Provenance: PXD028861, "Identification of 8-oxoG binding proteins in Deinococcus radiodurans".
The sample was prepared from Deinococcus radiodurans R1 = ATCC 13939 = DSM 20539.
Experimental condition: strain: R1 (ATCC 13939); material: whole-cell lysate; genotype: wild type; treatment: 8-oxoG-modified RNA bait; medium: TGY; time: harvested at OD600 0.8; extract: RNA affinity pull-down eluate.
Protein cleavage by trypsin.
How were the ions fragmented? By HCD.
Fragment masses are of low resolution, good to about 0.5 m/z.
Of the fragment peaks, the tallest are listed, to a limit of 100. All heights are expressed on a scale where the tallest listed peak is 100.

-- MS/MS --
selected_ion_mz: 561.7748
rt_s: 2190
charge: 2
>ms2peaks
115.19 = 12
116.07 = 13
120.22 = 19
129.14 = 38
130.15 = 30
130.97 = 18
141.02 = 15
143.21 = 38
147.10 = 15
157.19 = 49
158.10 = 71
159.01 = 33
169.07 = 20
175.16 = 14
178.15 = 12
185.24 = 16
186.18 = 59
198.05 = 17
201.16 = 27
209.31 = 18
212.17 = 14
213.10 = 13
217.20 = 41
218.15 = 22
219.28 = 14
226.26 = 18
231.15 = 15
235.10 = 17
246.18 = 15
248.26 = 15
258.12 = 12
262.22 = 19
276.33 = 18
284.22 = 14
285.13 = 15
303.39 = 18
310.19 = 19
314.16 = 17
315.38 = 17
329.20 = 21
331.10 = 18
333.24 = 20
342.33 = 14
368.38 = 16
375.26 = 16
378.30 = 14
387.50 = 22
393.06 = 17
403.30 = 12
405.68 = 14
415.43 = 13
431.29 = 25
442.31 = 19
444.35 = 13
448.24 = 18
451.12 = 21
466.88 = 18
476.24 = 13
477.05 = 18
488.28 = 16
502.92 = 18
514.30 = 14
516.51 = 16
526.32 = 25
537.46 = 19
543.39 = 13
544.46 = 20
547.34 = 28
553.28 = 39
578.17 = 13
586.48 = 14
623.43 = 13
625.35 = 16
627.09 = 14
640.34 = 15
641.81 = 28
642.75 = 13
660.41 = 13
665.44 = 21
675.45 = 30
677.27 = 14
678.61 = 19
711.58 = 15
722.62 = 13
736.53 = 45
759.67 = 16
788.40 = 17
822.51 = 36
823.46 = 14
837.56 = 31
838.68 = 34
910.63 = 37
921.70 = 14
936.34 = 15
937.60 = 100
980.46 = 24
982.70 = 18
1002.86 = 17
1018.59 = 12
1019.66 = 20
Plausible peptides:
#1 NADFQATVEK, probability 99%
PTMs: none
Chemical formula: C48H75N13O18
Intensity explained: 25%
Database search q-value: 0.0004
Taxon: Deinococcus radiodurans
Measured neutral mass: 1121.535 Da
Residues whose order the peaks leave open: N1-A2
Peak identities:
120.22	immonium F
129.14	y1-H2O+
147.10	y1+
158.10	a2+
169.07	b2-NH3+
186.18	b2+
276.33	y2+
284.22	b3-NH3+
375.26	y3+
431.29	b4-NH3+
448.24	b4+
476.24	y4+
547.34	y5+
675.45	y6+
822.51	y7+
823.46	y7+ isotope
937.60	y8+